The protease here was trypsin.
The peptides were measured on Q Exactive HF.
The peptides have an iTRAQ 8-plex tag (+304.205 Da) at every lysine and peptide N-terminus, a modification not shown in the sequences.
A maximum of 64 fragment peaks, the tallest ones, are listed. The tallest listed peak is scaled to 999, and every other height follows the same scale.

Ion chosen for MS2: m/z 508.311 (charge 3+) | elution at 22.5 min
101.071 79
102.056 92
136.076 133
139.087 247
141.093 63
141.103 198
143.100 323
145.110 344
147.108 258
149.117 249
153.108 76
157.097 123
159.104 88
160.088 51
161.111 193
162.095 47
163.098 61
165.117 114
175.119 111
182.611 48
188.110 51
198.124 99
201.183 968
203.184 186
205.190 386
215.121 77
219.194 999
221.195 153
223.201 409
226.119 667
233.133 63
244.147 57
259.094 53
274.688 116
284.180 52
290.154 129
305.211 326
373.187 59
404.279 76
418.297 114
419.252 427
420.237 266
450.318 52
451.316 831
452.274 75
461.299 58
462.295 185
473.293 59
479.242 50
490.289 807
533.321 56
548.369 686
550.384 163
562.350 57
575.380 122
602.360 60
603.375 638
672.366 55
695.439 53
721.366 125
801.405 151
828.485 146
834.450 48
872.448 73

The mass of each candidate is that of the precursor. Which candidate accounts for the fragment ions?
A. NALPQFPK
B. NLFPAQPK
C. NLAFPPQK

A
b and y ion matches: 8 for A, 4 for B and 3 for C.

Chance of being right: 0.99
Ion assignments: [(451.316, "y1"), (548.369, "y2"), (274.688, "y2(2+)"), (695.439, "y3"), (419.252, "b1"), (490.289, "b2"), (603.375, "b3"), (828.485, "b5"), (462.295, "a2"), (575.380, "a3"), (373.187, "int. PQF"), (101.071, "imm Q"), (305.211, "tag ion")]